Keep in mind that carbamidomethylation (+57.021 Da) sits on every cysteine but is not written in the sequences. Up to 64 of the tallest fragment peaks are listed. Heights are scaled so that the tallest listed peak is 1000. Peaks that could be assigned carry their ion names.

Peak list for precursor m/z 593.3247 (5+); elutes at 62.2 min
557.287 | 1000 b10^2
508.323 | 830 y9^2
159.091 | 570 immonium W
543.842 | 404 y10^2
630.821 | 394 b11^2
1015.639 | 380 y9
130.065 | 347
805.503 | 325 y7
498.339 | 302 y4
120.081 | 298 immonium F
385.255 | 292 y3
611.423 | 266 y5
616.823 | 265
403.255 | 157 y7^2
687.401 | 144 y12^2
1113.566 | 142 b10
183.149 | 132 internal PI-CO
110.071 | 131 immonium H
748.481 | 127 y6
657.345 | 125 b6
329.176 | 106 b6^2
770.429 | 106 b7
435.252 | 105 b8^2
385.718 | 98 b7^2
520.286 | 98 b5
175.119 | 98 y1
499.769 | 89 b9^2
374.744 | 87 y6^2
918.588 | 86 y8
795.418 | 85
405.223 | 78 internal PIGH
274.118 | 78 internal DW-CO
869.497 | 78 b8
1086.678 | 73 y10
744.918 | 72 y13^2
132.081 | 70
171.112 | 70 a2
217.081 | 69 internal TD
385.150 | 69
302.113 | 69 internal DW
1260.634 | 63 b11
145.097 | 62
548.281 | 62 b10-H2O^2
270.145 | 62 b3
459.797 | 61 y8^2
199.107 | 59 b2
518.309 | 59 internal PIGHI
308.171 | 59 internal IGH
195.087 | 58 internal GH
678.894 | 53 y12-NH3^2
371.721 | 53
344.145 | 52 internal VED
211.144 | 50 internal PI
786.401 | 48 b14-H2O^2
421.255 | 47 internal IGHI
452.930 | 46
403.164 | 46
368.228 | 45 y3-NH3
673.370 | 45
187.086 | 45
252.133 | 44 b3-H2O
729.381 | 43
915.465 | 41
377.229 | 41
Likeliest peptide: PTAIHHIVEDFLTDWTAPIGHILPLR (confidence 0.99)
Molecular formula: C139H212N36O36
Theoretical neutral mass: 2961.5865 Da
Mass error: +0.2 ppm
Protein: FAD-dependent oxidoreductase domain-containing protein 2 (FOXRED2, Q8IWF2)
Residues: 557-582
Measured neutral mass: 2961.587 Da
Stretches of unproven order: P1-T2, I4-H5, L12-T13, W15-T16, P24-L25

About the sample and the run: The specimen is from Homo sapiens. The peptides come from proteins digested with trypsin. Peptides were fragmented with HCD.